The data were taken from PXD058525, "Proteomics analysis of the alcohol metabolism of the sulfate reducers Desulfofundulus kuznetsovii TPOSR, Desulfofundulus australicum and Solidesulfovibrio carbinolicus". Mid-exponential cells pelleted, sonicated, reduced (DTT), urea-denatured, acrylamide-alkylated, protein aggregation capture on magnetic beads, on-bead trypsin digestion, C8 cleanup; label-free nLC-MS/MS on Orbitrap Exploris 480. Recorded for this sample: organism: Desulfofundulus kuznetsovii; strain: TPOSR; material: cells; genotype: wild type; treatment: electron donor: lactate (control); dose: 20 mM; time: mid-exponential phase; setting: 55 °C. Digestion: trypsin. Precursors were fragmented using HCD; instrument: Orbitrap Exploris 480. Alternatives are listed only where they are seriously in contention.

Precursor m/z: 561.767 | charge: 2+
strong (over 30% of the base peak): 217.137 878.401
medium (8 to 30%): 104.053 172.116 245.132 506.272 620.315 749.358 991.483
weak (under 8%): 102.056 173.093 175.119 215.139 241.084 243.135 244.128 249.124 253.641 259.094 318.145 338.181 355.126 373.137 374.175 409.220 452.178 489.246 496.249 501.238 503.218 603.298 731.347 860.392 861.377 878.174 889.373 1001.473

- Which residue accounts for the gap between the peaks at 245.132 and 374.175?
  The gap equals 129.043 and corresponds to glutamate (E), which has a residue mass of 129.043.

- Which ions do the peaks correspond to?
  175.119 = y1; 338.181 = y2; 409.220 = y3; 506.272 = y4; 253.641 = y4^2; 620.315 = y5; 749.358 = y6; 878.401 = y7; 991.483 = y8; 496.249 = y8^2; 245.132 = b2; 374.175 = b3; 503.218 = b4; 489.246 = y4-17; 731.347 = y6-18; 860.392 = y7-18; 861.377 = y7-17; 217.137 = a2; 215.139 = internal IE-28; 241.084 = internal EE-18; 243.135 = internal IE; 259.094 = internal EE; 355.126 = internal EEN-18; 373.137 = internal EEN; 102.056 = imm. E; 104.053 = imm. M

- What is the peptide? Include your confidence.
  MIEENPAYR, very high

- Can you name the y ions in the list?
  y1, y2, y3, y4, y5, y6, y7 and y8.